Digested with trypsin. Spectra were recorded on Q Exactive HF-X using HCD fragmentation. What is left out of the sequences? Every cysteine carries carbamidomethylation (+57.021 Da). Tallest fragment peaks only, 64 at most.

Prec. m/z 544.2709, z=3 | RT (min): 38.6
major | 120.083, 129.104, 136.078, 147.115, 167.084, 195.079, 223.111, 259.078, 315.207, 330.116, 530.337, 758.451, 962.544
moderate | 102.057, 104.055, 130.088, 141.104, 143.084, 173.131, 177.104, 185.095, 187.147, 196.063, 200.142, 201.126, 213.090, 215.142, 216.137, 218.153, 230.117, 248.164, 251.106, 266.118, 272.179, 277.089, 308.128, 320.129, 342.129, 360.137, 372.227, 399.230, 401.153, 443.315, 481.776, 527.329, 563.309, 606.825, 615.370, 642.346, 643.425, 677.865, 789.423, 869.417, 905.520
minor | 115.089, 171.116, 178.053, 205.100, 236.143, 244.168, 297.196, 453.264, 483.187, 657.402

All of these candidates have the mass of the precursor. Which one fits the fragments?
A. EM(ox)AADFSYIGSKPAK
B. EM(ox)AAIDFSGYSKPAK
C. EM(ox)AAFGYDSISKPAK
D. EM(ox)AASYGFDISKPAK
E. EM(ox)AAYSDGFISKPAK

D

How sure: 99%
Ion assignments: 102.057 [a1], 104.055 [immonium M], 115.089 [AA-CO internal], 120.083 [immonium F], 129.104 [y1-H2O], 130.088 [y1-NH3], 136.078 [immonium Y], 143.084 [AA internal], 147.115 [y1], 177.104 [GF-CO internal], 200.142 [y2-H2O], 201.126 [y2-NH3], 205.100 [GF internal], 213.090 [b2-CH4SO], 216.137 [SK internal], 218.153 [y2], 223.111 [SY-CO internal], 230.117 [AAS internal], 251.106 [SY internal], 259.078 [b2-H2O], 277.089 [b2], 297.196 [y3-H2O], 308.128 [SYG internal], 315.207 [y3], 320.129 [a3], 330.116 [b3-H2O], 401.153 [b4-H2O], 453.264 [y8^2+], 481.776 [y9^2+], 530.337 [y5], 563.309 [y10^2+], 606.825 [y11^2+], 642.346 [y12^2+], 643.425 [y6], 677.865 [y13^2+], 758.451 [y7], 905.520 [y8], 962.544 [y9]